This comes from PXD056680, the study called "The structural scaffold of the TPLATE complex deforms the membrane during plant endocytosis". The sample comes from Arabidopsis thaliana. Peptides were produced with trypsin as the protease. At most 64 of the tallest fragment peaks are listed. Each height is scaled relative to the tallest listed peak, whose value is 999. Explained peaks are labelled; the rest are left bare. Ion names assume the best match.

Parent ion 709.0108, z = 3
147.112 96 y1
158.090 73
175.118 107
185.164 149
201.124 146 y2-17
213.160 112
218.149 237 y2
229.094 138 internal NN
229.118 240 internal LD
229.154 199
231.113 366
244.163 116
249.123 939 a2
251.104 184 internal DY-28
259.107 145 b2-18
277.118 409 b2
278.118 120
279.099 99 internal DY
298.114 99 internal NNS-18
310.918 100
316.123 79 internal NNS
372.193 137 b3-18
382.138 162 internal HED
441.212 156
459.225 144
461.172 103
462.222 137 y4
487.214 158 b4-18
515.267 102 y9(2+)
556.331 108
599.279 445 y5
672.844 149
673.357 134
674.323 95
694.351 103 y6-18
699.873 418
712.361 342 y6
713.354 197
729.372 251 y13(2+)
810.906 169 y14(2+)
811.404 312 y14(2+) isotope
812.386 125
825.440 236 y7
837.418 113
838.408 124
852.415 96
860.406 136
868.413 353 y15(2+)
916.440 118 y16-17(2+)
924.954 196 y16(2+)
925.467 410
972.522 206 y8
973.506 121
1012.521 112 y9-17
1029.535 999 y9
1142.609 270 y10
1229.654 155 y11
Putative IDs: {"EFLDYNNSIGFIIHEDAK": "confident, 99%"}
Mods: none
Molecular formula: C97H141N23O31
Calculated monoisotopic mass: 2124.0164 Da
Error: -2.7 ppm
Backbone bonds with an ion: 14 of 17
Measured neutral mass: 2124.011 Da